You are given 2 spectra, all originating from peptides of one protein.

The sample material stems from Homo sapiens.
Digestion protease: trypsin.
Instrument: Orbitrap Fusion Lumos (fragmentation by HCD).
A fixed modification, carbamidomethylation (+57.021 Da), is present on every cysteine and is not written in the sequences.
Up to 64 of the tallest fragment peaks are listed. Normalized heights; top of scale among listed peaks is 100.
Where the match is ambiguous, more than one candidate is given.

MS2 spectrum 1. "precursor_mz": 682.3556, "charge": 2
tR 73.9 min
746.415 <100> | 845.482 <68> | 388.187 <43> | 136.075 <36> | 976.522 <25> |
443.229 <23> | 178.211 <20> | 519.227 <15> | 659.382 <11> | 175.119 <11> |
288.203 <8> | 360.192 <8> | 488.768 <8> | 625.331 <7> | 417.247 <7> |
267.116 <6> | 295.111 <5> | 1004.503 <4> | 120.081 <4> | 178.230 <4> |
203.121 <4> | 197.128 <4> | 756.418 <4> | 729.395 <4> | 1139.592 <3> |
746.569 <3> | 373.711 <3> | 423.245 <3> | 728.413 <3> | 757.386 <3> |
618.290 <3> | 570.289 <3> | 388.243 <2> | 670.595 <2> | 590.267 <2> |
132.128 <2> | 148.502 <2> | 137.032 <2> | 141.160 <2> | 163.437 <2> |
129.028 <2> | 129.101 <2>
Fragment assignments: 175.119 y1; 288.203 y2; 417.247 y3; 659.382 y4; 746.415 y5; 373.711 y5++; 845.482 y6; 423.245 y6++; 976.522 y7; 488.768 y7++; 1139.592 y8; 388.187 b3; 519.227 b4; 618.290 b5; 729.395 y5-NH3; 197.128 a2; 360.192 a3; 267.116 int YM-CO; 295.111 int YM; 136.075 Y immonium
Plausible peptides:
#1 [Gln->pyro-Glu]-QLYMVSK[GG]ELR (prob. 99%)

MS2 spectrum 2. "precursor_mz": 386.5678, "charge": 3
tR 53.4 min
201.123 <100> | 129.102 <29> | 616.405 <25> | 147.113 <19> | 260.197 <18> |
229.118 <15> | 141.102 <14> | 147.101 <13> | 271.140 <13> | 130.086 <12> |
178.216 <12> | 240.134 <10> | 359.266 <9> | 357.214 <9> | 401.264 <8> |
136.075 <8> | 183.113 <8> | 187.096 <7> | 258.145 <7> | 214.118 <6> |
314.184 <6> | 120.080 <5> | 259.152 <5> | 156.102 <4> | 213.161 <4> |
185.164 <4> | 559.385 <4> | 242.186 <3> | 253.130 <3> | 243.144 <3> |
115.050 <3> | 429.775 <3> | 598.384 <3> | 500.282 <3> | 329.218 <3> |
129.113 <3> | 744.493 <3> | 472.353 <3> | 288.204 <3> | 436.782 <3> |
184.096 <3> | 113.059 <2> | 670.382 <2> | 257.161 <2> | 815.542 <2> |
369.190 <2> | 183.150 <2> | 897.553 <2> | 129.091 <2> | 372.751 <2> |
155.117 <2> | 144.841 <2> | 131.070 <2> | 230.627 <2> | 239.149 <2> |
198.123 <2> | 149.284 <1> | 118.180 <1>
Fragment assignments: 147.113 y1; 260.197 y2; 359.266 y3; 472.353 y4; 559.385 y5; 616.405 y6; 429.775 y7++; 229.118 b2; 129.102 y1-H2O; 130.086 y1-NH3; 242.186 y2-H2O; 201.123 a2; 185.164 int IV-CO; 213.161 int IV; 240.134 int GSI-H2O; 258.145 int GSI; 314.184 int AK[GG]; 357.214 int GSIV; 500.282 int K[GG]GSI
Plausible peptides:
#1 DLAK[GG]GSIVLK (prob. 99%)

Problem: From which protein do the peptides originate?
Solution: RNA cytosine C(5)-methyltransferase NSUN2 (NSUN2, Q08J23).

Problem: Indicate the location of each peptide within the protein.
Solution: QLYMVSKELR (559-568), DLAKGSIVLK (651-660).

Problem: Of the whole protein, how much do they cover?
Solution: Out of 767 residues, 20; that is 3%.